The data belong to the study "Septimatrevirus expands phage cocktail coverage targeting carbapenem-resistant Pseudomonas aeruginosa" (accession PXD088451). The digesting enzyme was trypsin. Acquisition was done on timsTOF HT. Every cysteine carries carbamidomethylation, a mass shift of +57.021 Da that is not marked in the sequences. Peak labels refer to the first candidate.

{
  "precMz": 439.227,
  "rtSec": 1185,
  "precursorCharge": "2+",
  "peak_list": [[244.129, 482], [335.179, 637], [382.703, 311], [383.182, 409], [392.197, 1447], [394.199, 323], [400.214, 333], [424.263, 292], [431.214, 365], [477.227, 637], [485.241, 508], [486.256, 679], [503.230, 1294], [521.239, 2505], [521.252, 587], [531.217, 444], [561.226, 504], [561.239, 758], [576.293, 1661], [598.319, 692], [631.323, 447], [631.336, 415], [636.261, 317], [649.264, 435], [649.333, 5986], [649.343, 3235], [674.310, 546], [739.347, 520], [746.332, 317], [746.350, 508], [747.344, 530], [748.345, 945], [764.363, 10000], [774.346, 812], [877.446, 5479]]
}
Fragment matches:
mz,ion
335.179,y3
392.197,y4
521.239,y5
649.333,y6
764.363,y7
486.256,b4
674.310,b6
503.230,y5-H2O
631.323,y6-H2O
746.350,y7-H2O
747.344,y7-NH3
877.446,p
244.129,int. DK
Peptide call: LDKEGMGK 0.99
Modifications: none; Elemental formula: C36H64N10O13S; Monoisotopic mass: 876.4375 Da; Bond coverage: 6 of 7; Measured neutral mass: 876.439 Da; Order taken from the database: G7-K8